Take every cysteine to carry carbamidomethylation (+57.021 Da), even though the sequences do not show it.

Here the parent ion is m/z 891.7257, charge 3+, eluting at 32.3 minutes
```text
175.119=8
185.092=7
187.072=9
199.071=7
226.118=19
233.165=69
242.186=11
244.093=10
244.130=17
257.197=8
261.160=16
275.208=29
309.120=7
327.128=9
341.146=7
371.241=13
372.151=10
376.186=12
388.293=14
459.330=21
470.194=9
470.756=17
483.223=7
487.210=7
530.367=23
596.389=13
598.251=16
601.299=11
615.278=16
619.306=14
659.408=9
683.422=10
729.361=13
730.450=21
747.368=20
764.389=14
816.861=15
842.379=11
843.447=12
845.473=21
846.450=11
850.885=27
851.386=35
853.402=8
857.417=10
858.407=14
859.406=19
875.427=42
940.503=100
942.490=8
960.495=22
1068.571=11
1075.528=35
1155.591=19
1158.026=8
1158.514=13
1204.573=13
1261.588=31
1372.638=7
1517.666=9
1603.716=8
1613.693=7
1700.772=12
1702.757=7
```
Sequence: FIDKDQQPSGS(+79.97)EGEDDDAEAALKK 0.55 or FIDKDQQPS(+79.97)GSEGEDDDAEAALKK 0.45
The fragments leave the site open.
Protein: THUMP domain-containing protein 1 (Thumpd1, Q99J36); Organism: Mus musculus
Explained peaks under the best match: 185.092 int(PS) | 187.072 int(EG) | 226.118 int(QP) | 233.165 a2 | 242.186 int(LK) | 244.093 int(DQ) | 244.130 b4-NH3(2+) | 257.197 y2-H2O | 261.160 b2 | 275.208 y2 | 372.151 int(DQQ) | 376.186 b3 | 388.293 y3 | 459.330 y4 | 530.367 y5 | 601.299 b5-H2O | 619.306 b5 | 659.408 y6 | 729.361 b6-H2O | 730.450 y7 | 747.368 b6 | 845.473 y8 | 850.885 y17-H3PO4(2+) | 851.386 y17-H3PO4(2+) M+1 | 857.417 b7-H2O | 858.407 b7-NH3 | 875.427 b7 | 942.490 y9-H2O | 960.495 y9 | 1075.528 y10 | 1158.026 y22-H3PO4(2+) | 1204.573 y11 | 1261.588 y12 | 1372.638 y13-H2O | 1603.716 y16-H3PO4 | 1700.772 y17-H3PO4

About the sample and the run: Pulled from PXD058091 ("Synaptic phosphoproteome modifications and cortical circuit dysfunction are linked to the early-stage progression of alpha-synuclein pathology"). Sample origin: Mus musculus. Sample details: strain: C57; material: sensorimotor cortex homogenate; treatment: alpha-synuclein preformed fibrils; time: 3 months post-injection; extract: phosphopeptide enrichment (PolyMAC). Protein cleavage by trypsin. Instrument = Orbitrap Fusion Lumos; fragmentation = HCD.